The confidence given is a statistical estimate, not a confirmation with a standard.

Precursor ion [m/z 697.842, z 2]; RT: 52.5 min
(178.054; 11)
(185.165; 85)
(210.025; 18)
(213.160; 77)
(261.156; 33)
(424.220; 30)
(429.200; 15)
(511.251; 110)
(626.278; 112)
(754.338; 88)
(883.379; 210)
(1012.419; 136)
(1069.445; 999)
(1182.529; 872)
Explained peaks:
mz,ion
185.165,a2
213.160,b2
261.156,y3
424.220,y4
429.200,int LGQ(+0.98)E
511.251,y5
626.278,y6
754.338,y7
883.379,y8
1012.419,y9
1069.445,y10
1182.529,y11
Peptide matches:
  IVLGQ(+0.98)EQDSYGGK | 0.99
Chemical formula: C60H95N15O23
Intensity explained: 99%
Cleavages seen: 9 of 12
Protein's organism: Homo sapiens
Residues the ladder does not order: I1-V2, G11-K13

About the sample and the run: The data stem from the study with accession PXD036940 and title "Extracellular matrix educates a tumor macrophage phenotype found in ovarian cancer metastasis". Source organism: Homo sapiens. Recorded for this sample: clinical group: ovarian cancer metastasis; extract: ECM enrichment, urea solubilization, trypsin digest. Enzymatic digestion was performed using trypsin. Data acquired on Q Exactive.